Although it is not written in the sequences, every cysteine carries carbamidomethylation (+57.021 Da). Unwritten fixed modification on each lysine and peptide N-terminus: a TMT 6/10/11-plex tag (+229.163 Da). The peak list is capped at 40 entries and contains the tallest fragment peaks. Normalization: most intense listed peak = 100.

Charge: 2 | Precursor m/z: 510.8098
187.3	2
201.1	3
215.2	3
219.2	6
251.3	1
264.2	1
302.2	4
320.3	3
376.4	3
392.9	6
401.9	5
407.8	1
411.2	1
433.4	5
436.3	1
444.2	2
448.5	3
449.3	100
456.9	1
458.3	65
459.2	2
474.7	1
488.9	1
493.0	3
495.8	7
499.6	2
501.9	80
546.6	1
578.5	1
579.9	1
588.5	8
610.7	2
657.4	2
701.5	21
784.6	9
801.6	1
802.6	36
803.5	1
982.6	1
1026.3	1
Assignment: SSAILTLS, 0.98
Formula: C42[13C]4H82N9[15N]O15
Precursor mass error: -1.5 ppm
Bonds covered: 3 of 7
Measured neutral mass: 1019.605 Da
Order not fixed by the main ion series: S1-I4, L7-S8
Peak labels:
* 201.1 = y2-H2O
* 219.2 = y2
* 302.2 = y3-H2O
* 320.3 = y3
* 376.4 = a2
* 433.4 = y4
* 501.9 = precursor-H2O 2+
* 588.5 = b4
* 701.5 = b5
* 784.6 = b6-H2O
* 802.6 = b6
* 803.5 = b6 iso1

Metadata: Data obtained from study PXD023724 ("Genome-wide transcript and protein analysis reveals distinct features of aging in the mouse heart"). Organism: Mus musculus. Sample details: strain: Diversity Outbred; material: heart; mixed in run: 10 mice of ages 6, 12 and 18 months, both sexes. enzyme=trypsin. MS instrument: Orbitrap Fusion | fragmentation: CID. Low-resolution MS/MS; allow 0.5 m/z on fragment masses.